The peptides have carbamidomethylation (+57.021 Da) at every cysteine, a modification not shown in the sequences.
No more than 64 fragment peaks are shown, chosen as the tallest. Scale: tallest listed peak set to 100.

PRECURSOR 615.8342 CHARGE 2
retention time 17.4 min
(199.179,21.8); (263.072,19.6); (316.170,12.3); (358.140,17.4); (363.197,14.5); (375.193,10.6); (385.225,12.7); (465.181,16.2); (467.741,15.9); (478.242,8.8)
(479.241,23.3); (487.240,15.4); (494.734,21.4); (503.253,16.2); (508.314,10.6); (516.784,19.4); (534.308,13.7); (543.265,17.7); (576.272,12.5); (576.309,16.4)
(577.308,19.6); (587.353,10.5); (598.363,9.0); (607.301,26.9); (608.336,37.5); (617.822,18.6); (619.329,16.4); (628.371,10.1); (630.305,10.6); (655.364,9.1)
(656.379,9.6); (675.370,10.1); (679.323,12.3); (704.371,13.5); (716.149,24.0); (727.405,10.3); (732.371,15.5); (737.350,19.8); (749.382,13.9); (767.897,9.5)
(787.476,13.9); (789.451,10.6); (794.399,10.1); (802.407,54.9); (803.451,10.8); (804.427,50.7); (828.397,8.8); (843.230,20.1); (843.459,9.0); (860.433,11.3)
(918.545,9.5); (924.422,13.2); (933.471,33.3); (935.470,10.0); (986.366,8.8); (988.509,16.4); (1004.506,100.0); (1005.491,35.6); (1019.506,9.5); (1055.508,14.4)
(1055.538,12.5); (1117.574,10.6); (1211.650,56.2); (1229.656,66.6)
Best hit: IIAEEVVNSTR
Confidence in the match: 0.99
Theoretical neutral mass: 1229.6616 Da
Share of listed intensity explained: 22%
Bond coverage: 7 of 10
Precursor neutral mass: 1229.654 Da
Stretches of unproven order: V7-N8, S9-R11
Peak assignments:
199.179 a(2)+
363.197 y(3)+
576.309 y(5)+
655.364 b(6)+
675.370 y(6)+
804.427 y(7)+
933.471 y(8)+
1004.506 y(9)+
1117.574 y(10)+

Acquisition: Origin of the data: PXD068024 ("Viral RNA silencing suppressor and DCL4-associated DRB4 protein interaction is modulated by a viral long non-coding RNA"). Sample source (organism): Nicotiana benthamiana. Digestion was done with trypsin.